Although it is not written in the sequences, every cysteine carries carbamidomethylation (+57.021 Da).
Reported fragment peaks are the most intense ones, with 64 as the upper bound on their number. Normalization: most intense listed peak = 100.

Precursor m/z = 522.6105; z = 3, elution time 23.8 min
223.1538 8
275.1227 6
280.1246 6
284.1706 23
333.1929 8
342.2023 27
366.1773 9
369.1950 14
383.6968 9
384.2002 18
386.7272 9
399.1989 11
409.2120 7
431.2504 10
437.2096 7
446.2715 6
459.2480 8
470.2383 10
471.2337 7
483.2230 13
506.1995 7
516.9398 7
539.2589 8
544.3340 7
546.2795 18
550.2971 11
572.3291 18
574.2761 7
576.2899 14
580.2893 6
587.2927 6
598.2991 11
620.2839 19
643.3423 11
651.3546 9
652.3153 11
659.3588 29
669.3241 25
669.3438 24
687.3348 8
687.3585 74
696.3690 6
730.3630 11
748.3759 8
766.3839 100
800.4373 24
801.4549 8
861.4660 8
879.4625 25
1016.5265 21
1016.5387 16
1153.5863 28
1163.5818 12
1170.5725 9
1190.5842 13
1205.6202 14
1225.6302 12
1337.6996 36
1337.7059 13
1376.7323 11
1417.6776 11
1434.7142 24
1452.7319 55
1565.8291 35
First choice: LDLAHHLPAQADHK (confidence 99%)
Formula: C69H108N22O20
Calculated mass: 1564.8110 Da
Error: -0.9 ppm
Bonds covered: 12 of 13
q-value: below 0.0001
Protein: Acetyl ornithine aminotransferase (CCNA_03233, A0A0H3CBV1)
Organism: Caulobacter vibrioides
Measured neutral mass: 1564.810 Da
Residues whose order the peaks leave open: H13-K14
Interpreted peaks:
766.38  y(7)+
687.36  b(6)+
1452.73  y(13)+
659.36  a(6)+
1153.59  y(10)+
342.20  b(3)+
879.46  y(8)+
669.32  y(6)+
800.44  b(7)+
1434.71  y(13)-H2O+
669.34  b(6)-H2O+
284.17  y(2)+
1016.53  y(9)+
483.22  internal-PAQAD
1337.71  y(12)+
598.30  y(5)+
550.30  b(5)+
399.20  y(3)+
470.24  y(4)+
383.70  y(7)++
861.47  y(8)-H2O+
459.25  internal-LAHH
748.38  y(7)-H2O+
516.94  p-NH3+++
275.12  internal-HH
580.29  y(5)-H2O+

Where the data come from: Organism(s): Caulobacter vibrioides NA1000. Recorded for this sample: strain: NA1000; material: whole cells. Proteins were cut into peptides with trypsin. Data were collected on timsTOF Pro.